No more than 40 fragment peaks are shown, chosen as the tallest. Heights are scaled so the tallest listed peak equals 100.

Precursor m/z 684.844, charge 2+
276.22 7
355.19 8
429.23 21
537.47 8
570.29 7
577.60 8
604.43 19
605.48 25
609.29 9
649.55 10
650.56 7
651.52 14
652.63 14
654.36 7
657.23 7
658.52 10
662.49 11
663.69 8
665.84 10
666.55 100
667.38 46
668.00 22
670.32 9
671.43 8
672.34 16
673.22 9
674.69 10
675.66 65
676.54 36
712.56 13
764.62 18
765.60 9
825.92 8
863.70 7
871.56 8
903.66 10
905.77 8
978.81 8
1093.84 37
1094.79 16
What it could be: {"FQDDVLNYLNK": "confident, 99%"}
Modified residues: none
Chemical formula: C62H93N15O20
Theoretical neutral mass: 1367.6721 Da
Intensity explained: 32%
Bonds covered: 6 of 10
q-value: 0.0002
Protein: Amine oxidase domain-containing protein (SELMODRAFT_166747, D8QZQ9)
Residues: 126-136
Organism: Selaginella moellendorffii
Precursor neutral mass: 1367.673 Da
Residues the ladder does not order: F1-Q2, Y8-K11
Peak labels: 537.47 = y4; 651.52 = y5; 764.62 = y6; 863.70 = y7; 978.81 = y8; 1093.84 = y9; 276.22 = b2; 605.48 = b5; 675.66 = p-H2O++; 765.60 = y6 13C; 1094.79 = y9 13C

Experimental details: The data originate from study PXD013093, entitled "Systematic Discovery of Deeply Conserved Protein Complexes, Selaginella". Organism(s): Selaginella moellendorffii. Proteins were cut into peptides with trypsin. Instrument of acquisition: Orbitrap Fusion Lumos. Low-resolution MS/MS; allow 0.5 m/z on fragment masses.